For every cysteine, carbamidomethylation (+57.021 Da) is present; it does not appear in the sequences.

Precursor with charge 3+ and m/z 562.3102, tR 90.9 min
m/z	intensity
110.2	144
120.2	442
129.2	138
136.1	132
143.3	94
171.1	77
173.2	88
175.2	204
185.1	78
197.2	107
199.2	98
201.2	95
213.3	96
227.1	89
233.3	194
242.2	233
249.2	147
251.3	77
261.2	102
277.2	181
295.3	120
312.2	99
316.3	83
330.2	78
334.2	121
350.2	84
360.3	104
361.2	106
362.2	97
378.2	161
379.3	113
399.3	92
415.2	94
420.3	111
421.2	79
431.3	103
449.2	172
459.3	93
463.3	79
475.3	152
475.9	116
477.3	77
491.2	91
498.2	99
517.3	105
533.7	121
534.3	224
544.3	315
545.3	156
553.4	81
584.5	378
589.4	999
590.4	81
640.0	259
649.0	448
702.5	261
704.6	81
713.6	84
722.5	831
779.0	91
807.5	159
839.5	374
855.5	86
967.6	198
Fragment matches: y1+ +R (175.2) | y3+ +GF (379.3) | y5+ +PL (589.4) | y5++ (295.3) | y6+ +L (702.5) | y7+ +H (839.5) | y7++ (420.3) | y8+ +Q (967.6) | y10++ +TV (584.5) | y11++ +E (649.0) | y12++ +F (722.5) | y13++ +L (779.0) | y14++ +G (807.5) | b2+ +AG (129.2) | b3+ +L (242.2) | y3-H2O+ or a4+ (361.2) | imm(H) (110.2) | imm(F) (120.2) | y5+ isotope (590.4)
Peptide: AGLFETVQHLPLGFR (confidence 99%)
Modifications: none
Calculated monoisotopic mass: 1683.9097 Da
Precursor error: -0.5 ppm
Intensity explained: 51%
Bonds covered: 11 of 14
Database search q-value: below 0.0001
Residues whose order the peaks leave open: T6-V7, P11-L12, G13-F14

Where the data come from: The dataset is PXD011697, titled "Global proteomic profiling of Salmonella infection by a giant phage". The origin of the sample is Salmonella phage SPN3US. Experimental condition: material: cells; medium: M9CA medium with glucose. Enzymatic digestion was performed using trypsin. The data come from Orbitrap Fusion Lumos. The fragment scans are low resolution (about ±0.5 m/z).